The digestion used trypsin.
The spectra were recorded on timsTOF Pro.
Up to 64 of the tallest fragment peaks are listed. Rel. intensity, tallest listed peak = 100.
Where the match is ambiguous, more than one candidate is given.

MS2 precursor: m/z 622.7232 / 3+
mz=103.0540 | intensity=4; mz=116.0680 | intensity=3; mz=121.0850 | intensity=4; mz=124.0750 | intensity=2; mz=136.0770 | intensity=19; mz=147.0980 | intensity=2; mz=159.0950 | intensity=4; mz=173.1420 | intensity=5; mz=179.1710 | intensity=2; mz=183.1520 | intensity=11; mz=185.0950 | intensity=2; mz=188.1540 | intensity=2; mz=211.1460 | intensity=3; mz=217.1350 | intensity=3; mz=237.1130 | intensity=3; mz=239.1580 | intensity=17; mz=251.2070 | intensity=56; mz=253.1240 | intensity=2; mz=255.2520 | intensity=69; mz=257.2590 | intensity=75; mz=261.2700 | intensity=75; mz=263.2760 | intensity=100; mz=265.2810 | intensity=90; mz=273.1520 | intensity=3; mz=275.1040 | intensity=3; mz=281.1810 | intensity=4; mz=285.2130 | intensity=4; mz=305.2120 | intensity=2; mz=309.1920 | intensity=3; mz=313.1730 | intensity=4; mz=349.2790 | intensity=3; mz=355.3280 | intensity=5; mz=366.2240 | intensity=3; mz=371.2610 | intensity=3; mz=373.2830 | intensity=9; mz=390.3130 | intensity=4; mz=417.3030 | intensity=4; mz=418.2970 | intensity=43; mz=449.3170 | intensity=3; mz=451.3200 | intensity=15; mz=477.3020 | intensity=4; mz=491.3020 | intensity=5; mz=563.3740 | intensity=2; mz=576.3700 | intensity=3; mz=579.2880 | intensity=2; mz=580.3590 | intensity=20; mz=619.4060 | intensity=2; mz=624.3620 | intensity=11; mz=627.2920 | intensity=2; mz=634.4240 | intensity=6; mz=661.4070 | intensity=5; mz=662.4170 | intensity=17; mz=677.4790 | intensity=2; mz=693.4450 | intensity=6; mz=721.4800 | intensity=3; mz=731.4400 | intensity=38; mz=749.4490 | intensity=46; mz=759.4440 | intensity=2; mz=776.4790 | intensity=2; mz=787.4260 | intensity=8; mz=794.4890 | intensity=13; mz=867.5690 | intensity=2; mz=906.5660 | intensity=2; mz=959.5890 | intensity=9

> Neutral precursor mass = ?
The neutral mass is 1865.148 Da, from (m/z − 1.00728) × 3.

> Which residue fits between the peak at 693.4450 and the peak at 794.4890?
The match is threonine (T): gap 101.0440, residue mass 101.0477.

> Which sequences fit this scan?
[TMTpro]-LPFSPIITLEK[TMTpro], secure

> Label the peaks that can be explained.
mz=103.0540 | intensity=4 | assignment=unassigned; mz=116.0680 | intensity=3 | assignment=unassigned; mz=121.0850 | intensity=4 | assignment=unassigned; mz=124.0750 | intensity=2 | assignment=unassigned; mz=136.0770 | intensity=19 | assignment=unassigned; mz=147.0980 | intensity=2 | assignment=unassigned; mz=159.0950 | intensity=4 | assignment=unassigned; mz=173.1420 | intensity=5 | assignment=unassigned; mz=179.1710 | intensity=2 | assignment=unassigned; mz=183.1520 | intensity=11 | assignment=unassigned; mz=185.0950 | intensity=2 | assignment=unassigned; mz=188.1540 | intensity=2 | assignment=unassigned; mz=211.1460 | intensity=3 | assignment=unassigned; mz=217.1350 | intensity=3 | assignment=unassigned; mz=237.1130 | intensity=3 | assignment=unassigned; mz=239.1580 | intensity=17 | assignment=unassigned; mz=251.2070 | intensity=56 | assignment=unassigned; mz=253.1240 | intensity=2 | assignment=unassigned; mz=255.2520 | intensity=69 | assignment=unassigned; mz=257.2590 | intensity=75 | assignment=unassigned; mz=261.2700 | intensity=75 | assignment=unassigned; mz=263.2760 | intensity=100 | assignment=unassigned; mz=265.2810 | intensity=90 | assignment=unassigned; mz=273.1520 | intensity=3 | assignment=unassigned; mz=275.1040 | intensity=3 | assignment=unassigned; mz=281.1810 | intensity=4 | assignment=unassigned; mz=285.2130 | intensity=4 | assignment=unassigned; mz=305.2120 | intensity=2 | assignment=intact tag; mz=309.1920 | intensity=3 | assignment=unassigned; mz=313.1730 | intensity=4 | assignment=unassigned; mz=349.2790 | intensity=3 | assignment=unassigned; mz=355.3280 | intensity=5 | assignment=unassigned; mz=366.2240 | intensity=3 | assignment=unassigned; mz=371.2610 | intensity=3 | assignment=unassigned; mz=373.2830 | intensity=9 | assignment=unassigned; mz=390.3130 | intensity=4 | assignment=unassigned; mz=417.3030 | intensity=4 | assignment=unassigned; mz=418.2970 | intensity=43 | assignment=b1; mz=449.3170 | intensity=3 | assignment=unassigned; mz=451.3200 | intensity=15 | assignment=y1; mz=477.3020 | intensity=4 | assignment=unassigned; mz=491.3020 | intensity=5 | assignment=unassigned; mz=563.3740 | intensity=2 | assignment=unassigned; mz=576.3700 | intensity=3 | assignment=unassigned; mz=579.2880 | intensity=2 | assignment=unassigned; mz=580.3590 | intensity=20 | assignment=y2; mz=619.4060 | intensity=2 | assignment=unassigned; mz=624.3620 | intensity=11 | assignment=unassigned; mz=627.2920 | intensity=2 | assignment=unassigned; mz=634.4240 | intensity=6 | assignment=a3; mz=661.4070 | intensity=5 | assignment=unassigned; mz=662.4170 | intensity=17 | assignment=b3; mz=677.4790 | intensity=2 | assignment=unassigned; mz=693.4450 | intensity=6 | assignment=y3; mz=721.4800 | intensity=3 | assignment=unassigned; mz=731.4400 | intensity=38 | assignment=b4-18; mz=749.4490 | intensity=46 | assignment=b4; mz=759.4440 | intensity=2 | assignment=unassigned; mz=776.4790 | intensity=2 | assignment=y4-18; mz=787.4260 | intensity=8 | assignment=unassigned; mz=794.4890 | intensity=13 | assignment=y4; mz=867.5690 | intensity=2 | assignment=unassigned; mz=906.5660 | intensity=2 | assignment=unassigned; mz=959.5890 | intensity=9 | assignment=b6